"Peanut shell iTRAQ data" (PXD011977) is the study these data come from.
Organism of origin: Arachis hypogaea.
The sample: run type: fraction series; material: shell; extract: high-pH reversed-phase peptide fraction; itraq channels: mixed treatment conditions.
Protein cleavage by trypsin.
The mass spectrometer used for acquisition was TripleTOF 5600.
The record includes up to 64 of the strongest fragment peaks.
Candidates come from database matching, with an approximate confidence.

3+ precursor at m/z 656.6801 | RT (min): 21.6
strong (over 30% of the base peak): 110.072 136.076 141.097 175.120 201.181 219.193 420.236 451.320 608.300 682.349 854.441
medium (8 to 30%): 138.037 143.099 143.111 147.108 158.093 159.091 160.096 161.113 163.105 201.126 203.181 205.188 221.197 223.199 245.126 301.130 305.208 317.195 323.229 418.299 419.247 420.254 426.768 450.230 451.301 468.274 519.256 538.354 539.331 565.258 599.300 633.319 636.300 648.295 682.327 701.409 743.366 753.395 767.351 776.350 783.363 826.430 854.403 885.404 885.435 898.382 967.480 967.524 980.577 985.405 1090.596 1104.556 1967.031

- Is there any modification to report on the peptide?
  Yes, it bears an iTRAQ 8-plex tag on the N-terminus and an iTRAQ 8-plex tag on K11.

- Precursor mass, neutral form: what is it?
  Multiplying (m/z − 1.00728) by 3 gives a neutral mass of 1967.018 Da.

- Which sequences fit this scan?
  * (+304.21)-DFDTAIHYYSK(+304.21) (99%)

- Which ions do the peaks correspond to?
  110.07 (Imm-H) | 136.08 (Imm-Y) | 305.21 (whole tag) | 420.24 (b1) | 451.32 (y1) | 538.35 (y2) | 682.33 (b3) | 701.41 (y3) | 783.36 (b4) | 854.40 (b5) | 967.48 (b6) | 1104.56 (b7)
Probable co-eluting peptide: (+304.21)-DMGYNVSMMADSTSR [z=3] - 450.23 (y4) | 608.30 (b3) | 885.40 (b5) | 985.41 (y9)